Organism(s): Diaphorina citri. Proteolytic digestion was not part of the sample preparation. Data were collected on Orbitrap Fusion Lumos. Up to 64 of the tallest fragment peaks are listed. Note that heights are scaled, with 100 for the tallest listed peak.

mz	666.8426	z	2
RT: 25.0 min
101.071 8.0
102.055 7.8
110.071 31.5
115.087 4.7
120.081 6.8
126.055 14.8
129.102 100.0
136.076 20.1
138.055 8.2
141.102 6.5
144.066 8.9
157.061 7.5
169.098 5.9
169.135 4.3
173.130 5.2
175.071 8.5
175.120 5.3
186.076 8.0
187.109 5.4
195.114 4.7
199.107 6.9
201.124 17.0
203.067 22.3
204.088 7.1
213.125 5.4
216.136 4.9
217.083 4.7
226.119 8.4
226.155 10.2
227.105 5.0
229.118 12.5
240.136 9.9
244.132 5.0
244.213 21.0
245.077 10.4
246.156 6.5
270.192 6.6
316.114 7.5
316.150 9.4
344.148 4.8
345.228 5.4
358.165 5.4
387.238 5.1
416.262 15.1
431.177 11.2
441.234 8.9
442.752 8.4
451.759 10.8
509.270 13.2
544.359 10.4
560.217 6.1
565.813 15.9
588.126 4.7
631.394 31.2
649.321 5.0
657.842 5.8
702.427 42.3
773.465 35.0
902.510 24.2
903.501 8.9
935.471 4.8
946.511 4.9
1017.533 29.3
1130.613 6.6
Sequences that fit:
1. SDLDEAASKAVRA (prob. 99%)
Modifications: none; Elemental formula: C54H93N17O22; Calculated monoisotopic mass: 1331.6681 Da; Mass error: +1.9 ppm; Share of listed intensity explained: 51%; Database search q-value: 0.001; Protein: Succinyl-CoA synthetase beta chain (LOC103514852, A0A1S3DC67); Precursor neutral mass: 1331.671 Da; Order not fixed by the main ion series: S1-D2, R12-A13
Fragment annotation:
246.156 y2
345.228 y3
416.262 y4
544.359 y5
631.394 y6
702.427 y7
773.465 y8
387.238 y8^2
902.510 y9
451.759 y9^2
1017.533 y10
509.270 y10^2
1130.613 y11
565.813 y11^2
203.067 b2
316.150 b3
431.177 b4
560.217 b5
442.752 y9-H2O^2
175.071 a2
657.842 prec-H2O^2
201.124 internal DL-CO
216.136 internal SK
217.083 internal DE-CO
229.118 internal DL
245.077 internal DE
316.114 internal DEA
344.148 internal DLD
102.055 immonium E